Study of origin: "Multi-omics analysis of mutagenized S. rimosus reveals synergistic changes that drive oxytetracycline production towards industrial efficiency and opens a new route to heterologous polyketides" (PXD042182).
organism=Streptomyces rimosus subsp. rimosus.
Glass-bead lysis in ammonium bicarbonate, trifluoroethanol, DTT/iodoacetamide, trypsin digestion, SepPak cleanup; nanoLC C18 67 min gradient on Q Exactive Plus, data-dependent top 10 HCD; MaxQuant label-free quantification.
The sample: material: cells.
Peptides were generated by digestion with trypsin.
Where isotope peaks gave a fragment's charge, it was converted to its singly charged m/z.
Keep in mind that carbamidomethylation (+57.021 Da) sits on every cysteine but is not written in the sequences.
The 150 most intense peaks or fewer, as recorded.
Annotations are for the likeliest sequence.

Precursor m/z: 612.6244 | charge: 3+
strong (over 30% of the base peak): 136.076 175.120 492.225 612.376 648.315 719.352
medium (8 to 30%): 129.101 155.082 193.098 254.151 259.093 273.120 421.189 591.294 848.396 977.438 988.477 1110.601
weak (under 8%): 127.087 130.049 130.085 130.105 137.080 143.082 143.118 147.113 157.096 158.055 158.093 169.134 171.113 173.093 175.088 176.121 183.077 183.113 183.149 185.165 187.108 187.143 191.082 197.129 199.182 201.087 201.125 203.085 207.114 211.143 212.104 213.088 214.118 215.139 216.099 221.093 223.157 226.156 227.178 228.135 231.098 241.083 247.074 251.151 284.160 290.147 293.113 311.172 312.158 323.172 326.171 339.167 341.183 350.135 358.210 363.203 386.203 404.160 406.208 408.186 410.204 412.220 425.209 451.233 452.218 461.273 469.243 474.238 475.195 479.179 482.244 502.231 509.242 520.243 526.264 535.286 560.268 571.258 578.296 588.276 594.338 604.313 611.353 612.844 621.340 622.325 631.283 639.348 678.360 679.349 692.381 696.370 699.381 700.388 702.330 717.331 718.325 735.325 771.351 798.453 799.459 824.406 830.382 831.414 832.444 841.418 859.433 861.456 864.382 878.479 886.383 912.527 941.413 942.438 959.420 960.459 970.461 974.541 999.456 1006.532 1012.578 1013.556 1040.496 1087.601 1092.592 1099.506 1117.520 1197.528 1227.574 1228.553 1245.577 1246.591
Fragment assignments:
175.120: y1 +R
290.147: y2 +D
421.189: y3 +M
492.225: y4 +A
591.294: y5 +V
648.315: y6 +G
719.352: y7 +A
848.396: y8 +E
977.438: y9 +E
1197.528: y11 +GY
155.082: b2 +GP
254.151: b3 +V
341.183: b4 +S
469.243: b5 +Q
526.264: b6 +G
639.348: b7 +L
696.370: b8 +G
859.433: b9 +Y
988.477: b10 +E
1117.520: b11 +E
1245.577: b13 +AG
158.093: y1-NH3
273.120: y2-NH3
404.160: y3-NH3
475.195: y4-NH3
631.283: y6-NH3
702.330: y7-NH3
830.382: y8-H2O
959.420: y9-H2O
323.172: b4-H2O
451.233: b5-H2O
452.218: b5-NH3
509.242: b6-NH3
621.340: b7-H2O
622.325: b7-NH3
678.360: b8-H2O
679.349: b8-NH3
841.418: b9-H2O
970.461: b10-H2O
1099.506: b11-H2O
1227.574: b13-H2O
1228.553: b13-NH3
127.087: a2
226.156: a3
611.353: a7
129.101: internal GV-CO
143.118: internal GL-CO
157.096: internal GV
169.134: internal PV-CO
171.113: internal GL
173.093: internal EA-CO
183.077: internal EA-H2O
187.108: internal VS
193.098: internal GY-CO
197.129: internal PV
201.087: internal EA
203.085: internal AM
216.099: internal SQ
221.093: internal GY
228.135: internal GLG
231.098: internal EE-CO
241.083: internal EE-H2O
247.074: internal MD
259.093: internal EE
284.160: internal PVS
293.113: internal YE
350.135: internal GYE
386.203: internal SQGL
412.220: internal PVSQ
479.179: internal GYEE
136.076: imm Y
130.105: internal GV-CO M+1
137.080: imm Y M+1
176.121: y1 M+1
1246.591: b13 M+1
Proposed sequence: GPVSQGLGYEEAGVAMDR [very high]
Chemical formula: C77H122N22O28S; Bonds covered: 16 of 17; Source protein: Dihydrolipoyl dehydrogenase (pdhD, A0ABY3Z8M6); Location: 268-285; Protein's organism: Streptomyces rimosus; Order taken from the database: G1-P2